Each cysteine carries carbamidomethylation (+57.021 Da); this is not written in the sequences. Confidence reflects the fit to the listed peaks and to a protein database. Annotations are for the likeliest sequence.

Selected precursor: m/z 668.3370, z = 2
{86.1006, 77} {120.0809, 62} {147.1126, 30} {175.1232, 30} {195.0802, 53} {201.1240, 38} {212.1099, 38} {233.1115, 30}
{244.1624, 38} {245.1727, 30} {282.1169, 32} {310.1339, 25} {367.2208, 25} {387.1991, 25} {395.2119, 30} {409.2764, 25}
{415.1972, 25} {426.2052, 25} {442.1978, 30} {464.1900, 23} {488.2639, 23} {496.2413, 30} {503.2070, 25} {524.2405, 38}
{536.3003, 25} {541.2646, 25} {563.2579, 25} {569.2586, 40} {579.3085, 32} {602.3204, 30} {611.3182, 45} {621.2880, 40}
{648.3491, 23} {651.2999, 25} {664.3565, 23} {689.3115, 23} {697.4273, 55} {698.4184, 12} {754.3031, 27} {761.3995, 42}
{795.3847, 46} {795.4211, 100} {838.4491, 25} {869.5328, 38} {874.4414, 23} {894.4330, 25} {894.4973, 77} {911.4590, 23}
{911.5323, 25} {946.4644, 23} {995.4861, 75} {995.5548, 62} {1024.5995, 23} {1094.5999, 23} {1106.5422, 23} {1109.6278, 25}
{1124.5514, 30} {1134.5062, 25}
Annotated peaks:
- F immonium, 120.0809
- y1, 147.1126
- b2-NH3, 195.0802
- b4, 442.1978
- b5-NH3, 524.2405
- y4, 536.3003
- b5, 541.2646
- y10++, 611.3182
- y5, 664.3565
- y6, 795.4211
- y9-H2O, 1106.5422
- y9, 1124.5514
Peptide call: NPETVMQFLEK
Conf.: high, 99%
Calculated monoisotopic mass: 1334.6540 Da
Cleavages seen: 7 of 10
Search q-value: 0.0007
Protein match: Mitochondrial intermediate peptidase (MIPEP, Q99797)

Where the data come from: The sample is from Homo sapiens. Tryptic peptides from 4 µg cell lysate, injected onto 2 m monolithic silica C18 capillary column (100 µm i.d.), 8 h gradient at 500 nL/min, TripleTOF 5600. Sample conditions: material: induced pluripotent stem cells; strain: 32R1-P32. Digestion: trypsin. The instrument in this experiment was TripleTOF 5600.